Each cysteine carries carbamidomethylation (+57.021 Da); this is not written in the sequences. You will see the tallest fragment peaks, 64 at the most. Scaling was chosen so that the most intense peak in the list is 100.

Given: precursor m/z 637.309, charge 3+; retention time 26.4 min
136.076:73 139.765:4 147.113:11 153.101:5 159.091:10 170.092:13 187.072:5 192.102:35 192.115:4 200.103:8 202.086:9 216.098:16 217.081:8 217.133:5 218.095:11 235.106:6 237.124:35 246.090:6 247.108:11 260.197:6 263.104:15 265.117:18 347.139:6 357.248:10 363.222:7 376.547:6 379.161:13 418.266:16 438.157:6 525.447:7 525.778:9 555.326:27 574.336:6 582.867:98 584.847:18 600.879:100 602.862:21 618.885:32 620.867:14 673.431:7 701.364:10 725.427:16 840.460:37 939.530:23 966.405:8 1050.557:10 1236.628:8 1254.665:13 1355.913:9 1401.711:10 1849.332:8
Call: YTNMFDAQVDAVHSALK (firm, 99%)
Theoretical neutral mass: 1908.9040 Da
Bonds covered: 9 of 16
Neutral mass: 1908.905 Da
Annotated peaks: y1 at 147.113 | y2 at 260.197 | y4 at 418.266 | y5 at 555.326 | y7 at 725.427 | y7^2 at 363.222 | y8 at 840.460 | y9 at 939.530 | b2 at 265.117 | b3 at 379.161 | y10-NH3 at 1050.557 | y10-NH3^2 at 525.778 | y12-NH3 at 1236.628 | b2-H2O at 247.108 | a2 at 237.124 | internal TNM at 347.139 | Imm-Y at 136.076

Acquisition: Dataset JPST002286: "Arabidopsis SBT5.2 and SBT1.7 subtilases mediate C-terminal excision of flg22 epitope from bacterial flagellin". The sample: organism: Arabidopsis thaliana; strain: Columbia; material: native 2D gel piece of submerged culture medium; genotype: wild type; medium: B5 liquid medium with 1% sucrose; extract: in-gel Lys-C/trypsin digest. Cleaved with trypsin. Acquisition details: instrument Q Exactive, fragmentation HCD.